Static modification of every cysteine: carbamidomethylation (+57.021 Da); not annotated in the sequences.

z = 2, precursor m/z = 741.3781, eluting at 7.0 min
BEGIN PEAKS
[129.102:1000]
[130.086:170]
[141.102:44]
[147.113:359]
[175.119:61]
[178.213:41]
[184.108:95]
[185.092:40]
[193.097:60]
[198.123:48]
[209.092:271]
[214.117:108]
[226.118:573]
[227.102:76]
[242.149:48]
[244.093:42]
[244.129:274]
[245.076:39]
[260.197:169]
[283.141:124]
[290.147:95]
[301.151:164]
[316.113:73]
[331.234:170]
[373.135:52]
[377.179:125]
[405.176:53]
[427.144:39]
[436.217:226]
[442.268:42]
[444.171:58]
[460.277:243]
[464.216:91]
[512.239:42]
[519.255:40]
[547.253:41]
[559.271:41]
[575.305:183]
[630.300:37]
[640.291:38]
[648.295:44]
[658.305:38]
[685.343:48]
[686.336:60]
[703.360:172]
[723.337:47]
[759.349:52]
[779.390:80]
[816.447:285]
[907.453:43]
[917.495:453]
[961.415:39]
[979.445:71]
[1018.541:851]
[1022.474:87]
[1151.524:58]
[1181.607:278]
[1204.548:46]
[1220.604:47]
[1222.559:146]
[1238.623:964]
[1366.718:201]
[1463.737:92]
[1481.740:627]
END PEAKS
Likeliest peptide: DKGYTTLQDEAIK - very strong
PTMs: none | Elemental formula: C64H104N16O24 | Monoisotopic mass: 1480.7409 Da | Error: +0.5 ppm | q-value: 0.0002 | Observed mass: 1480.742 Da | Order not shown by the fragments: none
Peak annotations:
BEGIN PEAKS
[129.102:1000] <y1-H2O>
[130.086:170] <y1-NH3>
[141.102:44] <?>
[147.113:359] <y1>
[175.119:61] <?>
[178.213:41] <?>
[184.108:95] <?>
[185.092:40] <?>
[193.097:60] <?>
[198.123:48] <?>
[209.092:271] <?>
[214.117:108] <?>
[226.118:573] <b2-H2O>
[227.102:76] <b2-NH3>
[242.149:48] <int. LQ>
[244.093:42] <int. QD>
[244.129:274] <b2>
[245.076:39] <int. DE>
[260.197:169] <y2>
[283.141:124] <b3-H2O>
[290.147:95] <?>
[301.151:164] <b3>
[316.113:73] <int. DEA>
[331.234:170] <y3>
[373.135:52] <int. QDE>
[377.179:125] <?>
[405.176:53] <?>
[427.144:39] <?>
[436.217:226] <a4>
[442.268:42] <y4-H2O>
[444.171:58] <int. QDEA>
[460.277:243] <y4>
[464.216:91] <b4>
[512.239:42] <?>
[519.255:40] <?>
[547.253:41] <b5-H2O>
[559.271:41] <?>
[575.305:183] <y5>
[630.300:37] <?>
[640.291:38] <?>
[648.295:44] <b6-H2O>
[658.305:38] <?>
[685.343:48] <?>
[686.336:60] <y6-NH3>
[703.360:172] <y6>
[723.337:47] <?>
[759.349:52] <?>
[779.390:80] <b7>
[816.447:285] <y7>
[907.453:43] <b8>
[917.495:453] <y8>
[961.415:39] <?>
[979.445:71] <?>
[1018.541:851] <y9>
[1022.474:87] <b9>
[1151.524:58] <b10>
[1181.607:278] <y10>
[1204.548:46] <b11-H2O>
[1220.604:47] <y11-H2O>
[1222.559:146] <b11>
[1238.623:964] <y11>
[1366.718:201] <y12>
[1463.737:92] <?>
[1481.740:627] <p>
END PEAKS

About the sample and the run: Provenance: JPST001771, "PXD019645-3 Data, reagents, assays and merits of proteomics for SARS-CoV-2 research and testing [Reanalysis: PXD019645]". Sample conditions: material: cells. Digestion: trypsin. Instrument | Orbitrap Fusion Lumos.